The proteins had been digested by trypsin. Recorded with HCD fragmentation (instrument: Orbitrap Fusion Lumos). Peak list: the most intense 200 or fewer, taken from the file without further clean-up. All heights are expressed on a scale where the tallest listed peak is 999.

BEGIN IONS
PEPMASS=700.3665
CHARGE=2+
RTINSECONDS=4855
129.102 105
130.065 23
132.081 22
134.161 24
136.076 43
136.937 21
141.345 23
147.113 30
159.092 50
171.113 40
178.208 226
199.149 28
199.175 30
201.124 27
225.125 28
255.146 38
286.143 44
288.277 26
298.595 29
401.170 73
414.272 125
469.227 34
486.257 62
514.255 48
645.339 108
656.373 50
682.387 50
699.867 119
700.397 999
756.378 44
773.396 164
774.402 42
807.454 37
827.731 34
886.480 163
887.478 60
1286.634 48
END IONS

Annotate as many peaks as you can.
147.113 (y1), 414.272 (y4), 645.339 (y6), 773.396 (y7), 886.480 (y8), 1286.634 (y12), 171.113 (b2), 286.143 (b3), 401.170 (b4), 514.255 (b5), 129.102 (y1-H2O), 756.378 (y7-NH3), 486.257 (a5), 774.402 (y7 M+1), 887.478 (y8 M+1)

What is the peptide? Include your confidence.
LGDDLLQCQPAVK (99%)

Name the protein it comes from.
Vitamin K-dependent protein C (PROC, A0A1D5QSH6), residues 189 to 201.

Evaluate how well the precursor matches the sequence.
Error in ppm: +0.5 (calculated m/z 700.3661).

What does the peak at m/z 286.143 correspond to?
m/z 286.143 is b3: the first 3 residues (LGD), charge 1+.